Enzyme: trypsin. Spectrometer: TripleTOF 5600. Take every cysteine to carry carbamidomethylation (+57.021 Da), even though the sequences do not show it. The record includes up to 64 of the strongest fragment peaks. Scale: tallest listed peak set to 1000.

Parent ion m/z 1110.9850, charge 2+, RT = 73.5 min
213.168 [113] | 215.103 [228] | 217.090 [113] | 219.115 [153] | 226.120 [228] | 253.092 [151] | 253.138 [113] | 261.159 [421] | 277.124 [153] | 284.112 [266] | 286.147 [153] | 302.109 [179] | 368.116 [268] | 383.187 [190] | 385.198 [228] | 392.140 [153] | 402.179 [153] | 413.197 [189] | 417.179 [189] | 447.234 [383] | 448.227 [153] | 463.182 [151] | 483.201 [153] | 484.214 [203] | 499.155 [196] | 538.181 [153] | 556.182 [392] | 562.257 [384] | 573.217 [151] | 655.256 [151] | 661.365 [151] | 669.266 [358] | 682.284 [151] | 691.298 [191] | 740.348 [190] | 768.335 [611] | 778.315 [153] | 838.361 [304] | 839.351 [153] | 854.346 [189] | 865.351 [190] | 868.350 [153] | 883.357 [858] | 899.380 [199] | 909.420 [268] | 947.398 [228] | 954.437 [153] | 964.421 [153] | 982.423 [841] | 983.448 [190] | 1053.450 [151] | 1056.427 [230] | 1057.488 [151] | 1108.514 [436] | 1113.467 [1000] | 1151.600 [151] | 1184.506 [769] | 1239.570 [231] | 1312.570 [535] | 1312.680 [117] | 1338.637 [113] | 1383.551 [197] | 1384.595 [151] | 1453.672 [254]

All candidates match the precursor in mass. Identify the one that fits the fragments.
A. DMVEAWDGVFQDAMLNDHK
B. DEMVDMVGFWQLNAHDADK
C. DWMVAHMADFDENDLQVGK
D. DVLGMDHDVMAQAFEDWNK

Candidate D. Matched b and y ions by option: 0 for A, 0 for B, 1 for C and 17 for D.

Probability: 99%
Identified fragments: {"215.103": "b2", "219.115": "int(AF)", "253.092": "int(DH)", "261.159": "y2", "402.179": "int(MAQA)", "417.179": "int(LGMD)", "447.234": "y3", "463.182": "int(AFED)", "483.201": "int(HDVM)", "562.257": "y4", "691.298": "y5", "768.335": "b7", "838.361": "y6", "865.351": "b8-H2O", "883.357": "b8", "909.420": "y7", "947.398": "y16 2+", "954.437": "a9", "964.421": "b9-H2O", "982.423": "b9", "1108.514": "y9", "1113.467": "b10", "1184.506": "b11", "1239.570": "y10", "1312.570": "b12", "1338.637": "y11"}